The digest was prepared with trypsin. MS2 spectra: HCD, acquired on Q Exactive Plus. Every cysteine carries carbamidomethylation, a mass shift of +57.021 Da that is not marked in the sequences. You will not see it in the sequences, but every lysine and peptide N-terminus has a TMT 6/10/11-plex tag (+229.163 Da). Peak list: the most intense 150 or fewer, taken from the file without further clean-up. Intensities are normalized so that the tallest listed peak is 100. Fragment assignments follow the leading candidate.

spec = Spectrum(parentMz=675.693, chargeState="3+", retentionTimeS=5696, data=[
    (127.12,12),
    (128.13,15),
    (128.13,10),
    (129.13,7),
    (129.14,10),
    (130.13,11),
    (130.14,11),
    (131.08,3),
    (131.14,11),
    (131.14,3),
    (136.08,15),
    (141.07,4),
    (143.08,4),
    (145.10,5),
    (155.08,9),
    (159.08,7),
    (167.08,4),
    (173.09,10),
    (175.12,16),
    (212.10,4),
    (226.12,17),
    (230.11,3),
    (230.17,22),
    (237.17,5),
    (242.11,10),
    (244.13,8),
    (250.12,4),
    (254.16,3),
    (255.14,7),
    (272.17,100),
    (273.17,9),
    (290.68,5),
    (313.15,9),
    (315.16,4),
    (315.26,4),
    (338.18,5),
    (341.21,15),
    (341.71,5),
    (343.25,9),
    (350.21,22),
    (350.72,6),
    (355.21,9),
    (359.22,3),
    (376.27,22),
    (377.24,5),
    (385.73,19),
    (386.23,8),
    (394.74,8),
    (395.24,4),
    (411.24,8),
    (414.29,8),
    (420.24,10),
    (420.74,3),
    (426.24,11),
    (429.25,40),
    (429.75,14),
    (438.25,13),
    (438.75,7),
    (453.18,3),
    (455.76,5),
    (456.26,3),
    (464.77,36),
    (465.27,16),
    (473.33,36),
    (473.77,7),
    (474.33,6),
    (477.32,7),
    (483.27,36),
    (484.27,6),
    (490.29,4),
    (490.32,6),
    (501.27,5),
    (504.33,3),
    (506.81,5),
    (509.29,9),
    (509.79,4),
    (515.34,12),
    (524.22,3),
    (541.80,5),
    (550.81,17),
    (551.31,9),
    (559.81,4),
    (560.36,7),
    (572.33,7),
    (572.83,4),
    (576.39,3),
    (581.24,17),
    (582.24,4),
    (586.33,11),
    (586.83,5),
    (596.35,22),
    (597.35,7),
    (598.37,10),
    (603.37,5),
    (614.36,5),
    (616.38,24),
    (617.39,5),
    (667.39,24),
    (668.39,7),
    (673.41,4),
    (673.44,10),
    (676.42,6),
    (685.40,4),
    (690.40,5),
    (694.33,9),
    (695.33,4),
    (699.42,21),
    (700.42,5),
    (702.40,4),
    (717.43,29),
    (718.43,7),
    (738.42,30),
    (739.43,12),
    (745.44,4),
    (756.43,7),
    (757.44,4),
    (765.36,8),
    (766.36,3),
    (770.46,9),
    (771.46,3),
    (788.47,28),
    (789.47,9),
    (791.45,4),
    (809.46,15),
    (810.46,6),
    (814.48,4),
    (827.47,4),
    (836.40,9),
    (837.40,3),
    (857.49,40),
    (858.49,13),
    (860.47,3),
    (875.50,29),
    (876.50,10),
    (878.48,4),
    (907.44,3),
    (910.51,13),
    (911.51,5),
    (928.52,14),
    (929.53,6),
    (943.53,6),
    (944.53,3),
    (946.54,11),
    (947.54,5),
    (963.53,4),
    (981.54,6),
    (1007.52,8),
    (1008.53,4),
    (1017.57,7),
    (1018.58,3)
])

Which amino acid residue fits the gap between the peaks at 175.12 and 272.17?
The distance between the peaks is 97.05, which fits the residue mass of proline (P), 97.05.

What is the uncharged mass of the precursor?
2024.057 Da, the result of (m/z minus 1.00728) times 3.

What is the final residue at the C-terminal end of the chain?
Arginine [R].

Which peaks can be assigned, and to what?
tag reporter	127.12
tag reporter	128.13
tag reporter	128.13
tag reporter	129.13
tag reporter	129.14
tag reporter	130.13
tag reporter	130.14
internal AS-CO	131.08
tag reporter	131.14
tag reporter	131.14
internal AS-H2O	141.07
internal AA	143.08
internal AT-CO	145.10
internal AT-H2O	155.08
internal AS	159.08
internal AT	173.09
y1	175.12
internal ASA-H2O	212.10
internal AAT-H2O	226.12
internal ASA	230.11
cleaved tag	230.17
internal AAT	244.13
y2-H2O	254.16
y2-NH3	255.14
y2	272.17
y2 M+1	273.17
internal AATA	315.16
a1	315.26
b1	343.25
y3-H3PO4	355.21
b2	414.29
y4-H3PO4	426.24
y3	453.18
y10-H3PO4++	455.76
y10-H3PO4++ M+1	456.26
y5-H3PO4	483.27
y5-H3PO4 M+1	484.27
b3	515.34
y4	524.22
y5	581.24
y5 M+1	582.24
y6-H3PO4	596.35
y6-H3PO4 M+1	597.35
b4-H2O	598.37
b4	616.38
b4 M+1	617.39
y7-H3PO4	667.39
y7-H3PO4 M+1	668.39
y6	694.33
y6 M+1	695.33
b5-H2O	699.42
b5-H2O M+1	700.42
b5	717.43
b5 M+1	718.43
y8-H3PO4	738.42
y8-H3PO4 M+1	739.43
y7	765.36
y7 M+1	766.36
b6-H2O	770.46
b6-H2O M+1	771.46
b6	788.47
b6 M+1	789.47
y9-H3PO4	809.46
y9-H3PO4 M+1	810.46
y8	836.40
y8 M+1	837.40
b7-H2O	857.49
b7-H2O M+1	858.49
b7	875.50
b7 M+1	876.50
y9	907.44
y10-H3PO4	910.51
y10-H3PO4 M+1	911.51
b8-H2O	928.52
b8-H2O M+1	929.53
b8	946.54
b8 M+1	947.54
y11-H3PO4	981.54
b9	1017.57
b9 M+1	1018.58

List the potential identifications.
IATTTASAATAAAIGAT[+79.9663]PR [0.99]